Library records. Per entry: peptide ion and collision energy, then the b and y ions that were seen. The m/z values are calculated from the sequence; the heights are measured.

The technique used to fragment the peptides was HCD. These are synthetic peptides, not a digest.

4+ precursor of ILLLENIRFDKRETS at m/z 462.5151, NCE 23
227.1754 = 18 [b2]; 310.6718 = 2 [y5²⁺]; 465.5723 = 2 [y11³⁺]; 503.2670 = 13 [y12³⁺]; 540.9617 = 100 [y13³⁺]
578.6563 = 28 [y14³⁺]; 633.3335 = 4 [y10²⁺]; 697.8548 = 19 [y11²⁺]; 754.3968 = 18 [y12²⁺]; 810.9388 = 2 [y13²⁺]